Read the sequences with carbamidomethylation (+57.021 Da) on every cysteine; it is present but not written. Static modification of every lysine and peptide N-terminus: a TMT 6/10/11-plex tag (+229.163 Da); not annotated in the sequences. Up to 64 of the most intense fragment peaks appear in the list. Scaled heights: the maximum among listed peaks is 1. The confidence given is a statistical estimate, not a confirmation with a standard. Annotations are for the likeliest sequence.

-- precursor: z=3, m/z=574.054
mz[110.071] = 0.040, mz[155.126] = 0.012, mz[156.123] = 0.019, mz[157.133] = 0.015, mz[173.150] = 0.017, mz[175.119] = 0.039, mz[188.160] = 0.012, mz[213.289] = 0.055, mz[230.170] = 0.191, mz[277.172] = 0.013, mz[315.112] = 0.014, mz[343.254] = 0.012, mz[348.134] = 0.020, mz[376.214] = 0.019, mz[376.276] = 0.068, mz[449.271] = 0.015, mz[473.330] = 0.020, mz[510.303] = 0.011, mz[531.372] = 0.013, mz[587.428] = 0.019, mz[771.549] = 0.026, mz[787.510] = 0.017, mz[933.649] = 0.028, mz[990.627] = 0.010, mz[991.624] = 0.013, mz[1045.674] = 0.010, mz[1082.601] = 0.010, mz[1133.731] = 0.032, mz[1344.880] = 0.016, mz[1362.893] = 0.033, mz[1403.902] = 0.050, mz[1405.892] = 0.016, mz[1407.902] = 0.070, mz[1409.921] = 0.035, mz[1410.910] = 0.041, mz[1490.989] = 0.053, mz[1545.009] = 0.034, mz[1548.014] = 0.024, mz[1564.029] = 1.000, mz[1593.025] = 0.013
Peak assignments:
tag ion: 230.17
y1: 376.28
b1: 587.43
b3: 787.51
y4: 933.65
y5-NH3: 1045.67
y6: 1133.73
b6: 1344.88
Candidates:
1. KAESLKK	90%
Mods: only the fixed ones
Molecular formula: C67[13C]16H146N14[15N]4O19
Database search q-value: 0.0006
Source protein: Alanine--tRNA ligase, cytoplasmic (AARS1, P49588)
Taxon: Homo sapiens
Neutral mass: 1719.140 Da
Order taken from the database: A2-E3, S4-K6

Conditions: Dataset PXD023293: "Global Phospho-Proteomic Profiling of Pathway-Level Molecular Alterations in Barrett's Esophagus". Sample: Homo sapiens. Conditions of this sample: material: esophageal biopsy; multiplexed: Barrett's esophagus, paired adjacent normal and non-Barrett's control biopsies. Protease for the digest: trypsin. Spectra were acquired on Q Exactive HF-X. Fragment m/z values are singly charged equivalents where a charge could be assigned, and as recorded otherwise.